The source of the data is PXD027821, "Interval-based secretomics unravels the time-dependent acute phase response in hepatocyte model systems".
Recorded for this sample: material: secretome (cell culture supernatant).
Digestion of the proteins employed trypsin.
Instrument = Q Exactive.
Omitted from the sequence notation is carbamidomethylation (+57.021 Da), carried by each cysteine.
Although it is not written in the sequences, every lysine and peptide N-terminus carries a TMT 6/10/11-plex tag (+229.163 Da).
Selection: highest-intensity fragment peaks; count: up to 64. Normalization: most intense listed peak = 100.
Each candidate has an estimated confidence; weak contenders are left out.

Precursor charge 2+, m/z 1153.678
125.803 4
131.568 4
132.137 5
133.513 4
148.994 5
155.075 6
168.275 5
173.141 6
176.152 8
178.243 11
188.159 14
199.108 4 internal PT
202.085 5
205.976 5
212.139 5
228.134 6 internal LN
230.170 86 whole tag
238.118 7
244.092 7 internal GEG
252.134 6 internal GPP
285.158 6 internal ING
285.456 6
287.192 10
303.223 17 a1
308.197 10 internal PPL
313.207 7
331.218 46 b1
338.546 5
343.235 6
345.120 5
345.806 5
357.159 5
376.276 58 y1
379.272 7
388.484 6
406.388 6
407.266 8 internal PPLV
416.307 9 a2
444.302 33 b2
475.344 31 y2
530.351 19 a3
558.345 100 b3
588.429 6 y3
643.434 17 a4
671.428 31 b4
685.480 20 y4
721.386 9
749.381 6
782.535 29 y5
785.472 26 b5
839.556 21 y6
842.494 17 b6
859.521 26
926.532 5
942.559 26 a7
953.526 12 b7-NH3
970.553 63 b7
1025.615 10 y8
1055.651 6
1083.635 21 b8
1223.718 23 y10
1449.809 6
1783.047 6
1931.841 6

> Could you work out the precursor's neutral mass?
Taking the proton mass 1.00728 off the m/z and then multiplying by 2 gives 2305.341 Da.

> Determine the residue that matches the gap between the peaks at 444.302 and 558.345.
Taking the difference yields 114.043, in agreement with asparagine (N), residue mass 114.043.

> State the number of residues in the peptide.
18 residues.

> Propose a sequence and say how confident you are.
TLNINGQIPTGEGPPLVK (0.99)

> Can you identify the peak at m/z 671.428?
Ion b4 is the peak at m/z 671.428: the first 4 residues (TLNI), charge 1+.